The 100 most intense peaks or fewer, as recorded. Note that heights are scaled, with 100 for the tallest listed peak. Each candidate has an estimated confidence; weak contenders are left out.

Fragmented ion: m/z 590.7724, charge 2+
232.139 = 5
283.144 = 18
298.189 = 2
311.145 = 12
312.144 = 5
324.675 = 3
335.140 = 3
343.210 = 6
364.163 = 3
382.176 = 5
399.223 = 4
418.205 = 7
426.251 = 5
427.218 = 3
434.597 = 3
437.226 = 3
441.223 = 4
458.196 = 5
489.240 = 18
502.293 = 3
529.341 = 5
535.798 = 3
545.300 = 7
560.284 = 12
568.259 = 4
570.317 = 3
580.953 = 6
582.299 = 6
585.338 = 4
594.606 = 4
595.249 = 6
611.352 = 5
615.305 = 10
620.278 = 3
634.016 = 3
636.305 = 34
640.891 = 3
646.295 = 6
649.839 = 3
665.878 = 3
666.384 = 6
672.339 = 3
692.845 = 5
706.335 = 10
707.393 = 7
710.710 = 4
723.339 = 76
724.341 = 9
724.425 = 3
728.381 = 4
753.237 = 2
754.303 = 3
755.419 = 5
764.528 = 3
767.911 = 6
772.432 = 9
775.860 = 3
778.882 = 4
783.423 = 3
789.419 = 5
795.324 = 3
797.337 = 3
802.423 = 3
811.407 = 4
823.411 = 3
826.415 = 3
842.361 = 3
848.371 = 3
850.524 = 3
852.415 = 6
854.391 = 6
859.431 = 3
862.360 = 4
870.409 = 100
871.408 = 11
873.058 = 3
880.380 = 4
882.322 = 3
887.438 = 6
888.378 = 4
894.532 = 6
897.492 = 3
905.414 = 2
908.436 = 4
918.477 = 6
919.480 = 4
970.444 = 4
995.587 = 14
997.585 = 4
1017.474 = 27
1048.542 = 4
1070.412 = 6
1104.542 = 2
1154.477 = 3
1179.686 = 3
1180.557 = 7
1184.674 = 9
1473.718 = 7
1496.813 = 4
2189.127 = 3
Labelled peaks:
232.139  y2
418.205  y4
489.240  y5
636.305  y6
723.339  y7
870.409  y8
1017.474  y9
283.144  a2
364.163  int. FFS-18
382.176  int. FFS
724.341  y7 isotope
871.408  y8 isotope
Call: YFFSFAAN(deam)GR
Certainty: 0.95
Runners-up: none
Mass error: -3.9 ppm | Explained intensity: 44% | Bonds covered: 7 of 9 | Protein's organism: Homo sapiens | Precursor neutral mass: 1179.530 Da | Order taken from the database: A7-N8, G9-R10

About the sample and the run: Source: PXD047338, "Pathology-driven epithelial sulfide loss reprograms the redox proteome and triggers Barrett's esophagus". Taxonomy: Homo sapiens. Recorded for this sample: material: esophageal biopsy. Proteins were cut into peptides with trypsin. Run on timsTOF Pro 2.